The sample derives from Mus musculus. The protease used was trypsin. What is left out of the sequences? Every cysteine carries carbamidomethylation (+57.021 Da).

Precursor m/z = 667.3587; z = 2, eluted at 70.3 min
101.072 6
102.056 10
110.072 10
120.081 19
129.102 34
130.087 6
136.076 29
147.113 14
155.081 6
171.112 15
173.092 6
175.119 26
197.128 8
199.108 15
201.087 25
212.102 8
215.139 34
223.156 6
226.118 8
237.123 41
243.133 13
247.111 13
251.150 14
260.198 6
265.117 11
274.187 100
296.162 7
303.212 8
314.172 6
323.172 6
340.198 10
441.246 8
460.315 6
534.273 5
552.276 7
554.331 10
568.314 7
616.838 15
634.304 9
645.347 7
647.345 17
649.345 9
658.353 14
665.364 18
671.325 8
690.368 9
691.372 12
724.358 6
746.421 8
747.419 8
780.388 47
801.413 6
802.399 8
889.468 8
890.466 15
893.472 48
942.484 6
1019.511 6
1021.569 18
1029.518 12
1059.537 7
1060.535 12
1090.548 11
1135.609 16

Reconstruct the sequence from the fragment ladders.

The uncharged mass of the precursor at m/z 667.3587 (2+) is 1332.703 Da.

y series from the C-terminal end, starting value H2O + H+ (19.018):
y1 175.119: +156.101 = R
y2 274.187: +99.068 = V
y4 552.276: +278.089 = perhaps D + Y, or F + M, or M + M(+15.99) (order unknown)
y5 665.364: +113.088 = L/I
y6 780.388: +115.024 = D
y7 893.472: +113.084 = L/I
y8 1021.569: +128.097 = K
y9 1135.609: +114.040 = N
The last y ion falls 198.10 short of MH+, which corresponds to perhaps P + T (order unknown)

b ions: N-terminus first, starting mass one proton (1.007):
b2 199.108: +198.101 = perhaps P + T (order unknown)
b4 441.246: +242.138 = perhaps E + L/I, or K + N (order unknown)
b5 554.331: +113.085 = L/I
b(n) 1060.535: +506.204 = an unassigned stretch
Step from the final b ion to the whole peptide (MH+ - H2O): 255.16 = perhaps R + V (order unknown)

These singly charged ions give only part of the sequence: <198.101>NKLDL<278.089>VR. L = Leu or Ile.

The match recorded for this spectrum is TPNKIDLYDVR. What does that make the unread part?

- TP: calculated 198.100, observed 198.101
- YD: calculated 278.090, observed 278.089
Peptide mass: 1332.704 Da (calculated).

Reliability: secure
Assignments:
- 274.187: y2
- 893.472: y7
- 780.388: y6
- 136.076: Imm-Y
- 175.119: y1
- 1021.569: y8
- 665.364: y5
- 647.345: y5-18
- 1135.609: y9
- 171.112: a2
- 199.108: b2
- 616.838: y10^2
- 658.353: prec-18^2
- 1060.535: b9
- 554.331: b5
- 340.198: PNK internal
- 441.246: b4
- 212.102: PN internal
- 568.314: y9^2
- 552.276: y4
- 534.273: y4-18
Likely co-fragmented peptide: ELAEAQDDSILK [z=2] - y1 147.113, b2 243.133, y2 260.198, b3 314.172, y4 460.315, y6 690.368, y8 889.468